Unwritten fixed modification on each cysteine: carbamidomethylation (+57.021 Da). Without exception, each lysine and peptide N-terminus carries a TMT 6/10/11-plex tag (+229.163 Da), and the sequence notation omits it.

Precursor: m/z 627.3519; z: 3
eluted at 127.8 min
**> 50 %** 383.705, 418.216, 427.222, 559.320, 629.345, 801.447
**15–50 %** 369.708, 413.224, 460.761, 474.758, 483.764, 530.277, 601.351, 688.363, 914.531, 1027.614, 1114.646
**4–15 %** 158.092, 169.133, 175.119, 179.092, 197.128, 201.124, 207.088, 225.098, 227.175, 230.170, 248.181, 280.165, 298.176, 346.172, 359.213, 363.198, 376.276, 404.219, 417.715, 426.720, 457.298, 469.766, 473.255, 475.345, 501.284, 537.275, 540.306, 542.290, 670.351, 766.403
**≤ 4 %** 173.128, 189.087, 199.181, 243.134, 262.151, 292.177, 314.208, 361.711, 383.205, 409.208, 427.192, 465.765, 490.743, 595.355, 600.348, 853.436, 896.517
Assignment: ENGVHSLIIEPVTSR, 0.99
Modified residues: only the fixed ones
Calculated monoisotopic mass: 1879.0366 Da
Matched intensity: 84%
Bond coverage: 13 of 14
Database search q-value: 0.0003
Protein: Palladin (PALLD, Q8WX93)
Protein positions: 1187-1201
Protein's organism: Homo sapiens
Stretches of unproven order: P11-V12
What each peak is: 175.119 [y1 +R], 262.151 [y2 +S], 363.198 [y3 +T], 559.320 [y5 +PV], 280.165 [y5²⁺], 688.363 [y6 +E], 801.447 [y7 +I], 914.531 [y8 +I], 1027.614 [y9 +L], 1114.646 [y10 +S], 359.213 [b1 +E], 473.255 [b2 +N], 530.277 [b3 +G], 629.345 [b4 +V], 766.403 [b5 +H], 383.705 [b5²⁺], 853.436 [b6 +S], 427.222 [b6²⁺], 483.764 [b7²⁺ +L], 540.306 [b8²⁺ +I], 158.092 [y1-NH3], 346.172 [y3-NH3], 542.290 [y5-NH3], 670.351 [y6-H2O], 896.517 [y8-H2O], 418.216 [b6-H2O²⁺], 474.758 [b7-H2O²⁺], 601.351 [a4], 169.133 [internal PV-CO], 173.128 [internal SL-CO], 189.087 [internal TS], 197.128 [internal PV], 199.181 [internal LI-CO], 201.124 [internal SL], 207.088 [internal HS-H2O], 225.098 [internal HS], 227.175 [internal LI], 243.134 [internal IE], 298.176 [internal PVT], 314.208 [internal SLI], 230.170 [cleaved tag]

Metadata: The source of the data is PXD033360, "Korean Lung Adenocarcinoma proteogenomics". Organism(s): Homo sapiens. Sample conditions: material: lung tissue; clinical group: never-smoker lung adenocarcinoma without EGFR or ALK alteration; extract: tryptic peptides, high-pH reversed-phase fraction, global proteome; fraction: 12. Enzyme: trypsin. MS2 spectra: HCD, acquired on Q Exactive.